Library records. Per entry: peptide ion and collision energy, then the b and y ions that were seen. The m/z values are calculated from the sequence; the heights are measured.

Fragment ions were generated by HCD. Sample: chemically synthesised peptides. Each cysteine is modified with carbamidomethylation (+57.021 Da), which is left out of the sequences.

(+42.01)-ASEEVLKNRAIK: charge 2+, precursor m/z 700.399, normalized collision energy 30
mz=147.113 int=54 "y1"
mz=201.087 int=19 "b2"
mz=260.197 int=16 "y2"
mz=330.130 int=48 "b3"
mz=459.172 int=100 "b4"
mz=535.285 int=32 "b9^2+"
mz=535.838 int=20 "y9^2+"
mz=558.241 int=35 "b5"
mz=570.804 int=37 "b10^2+"
mz=600.359 int=15 "y10^2+"
mz=601.378 int=50 "y5"
mz=627.346 int=49 "b11^2+"
mz=643.875 int=27 "y11^2+"
mz=729.473 int=54 "y6"
mz=842.557 int=91 "y7"
mz=941.625 int=46 "y8"
mz=1070.668 int=33 "y9"
mz=1253.685 int=18 "b11"

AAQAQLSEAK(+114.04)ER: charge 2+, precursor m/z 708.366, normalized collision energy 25
mz=143.081 int=8 "b2"
mz=175.119 int=7 "y1"
mz=271.140 int=40 "b3"
mz=304.162 int=9 "y2"
mz=342.177 int=38 "b4"
mz=470.236 int=26 "b5"
mz=546.299 int=10 "y3"
mz=573.299 int=8 "y9^2+"
mz=583.320 int=28 "b6"
mz=617.337 int=23 "y4"
mz=637.328 int=22 "y10^2+"
mz=670.352 int=7 "b7"
mz=672.847 int=8 "y11^2+"
mz=746.379 int=22 "y5"
mz=833.411 int=100 "y6"
mz=946.495 int=79 "y7"
mz=1074.554 int=57 "y8"
mz=1145.591 int=58 "y9"

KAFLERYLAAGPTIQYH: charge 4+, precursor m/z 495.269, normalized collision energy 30
mz=156.077 int=47 "y1"
mz=200.139 int=4 "b2"
mz=224.103 int=2 "y3^2+"
mz=280.645 int=8 "y4^2+"
mz=319.140 int=34 "y2"
mz=347.208 int=1 "b3"
mz=373.221 int=2 "b6^2+"
mz=379.695 int=30 "y6^2+"
mz=408.206 int=2 "y7^2+"
mz=447.199 int=31 "y3"
mz=454.753 int=5 "b7^2+"
mz=460.292 int=1 "b4"
mz=473.598 int=4 "b13^3+"
mz=511.295 int=20 "b8^2+"
mz=546.814 int=48 "b9^2+"
mz=560.283 int=36 "y4"
mz=582.332 int=27 "b10^2+"
mz=589.334 int=2 "b5"
mz=610.843 int=100 "b11^2+"
mz=659.369 int=4 "b12^2+"
mz=661.330 int=29 "y5"
mz=709.893 int=19 "b13^2+"
mz=758.383 int=5 "y6"
mz=815.405 int=2 "y7"
mz=1163.657 int=1 "b10"
mz=1220.679 int=2 "b11"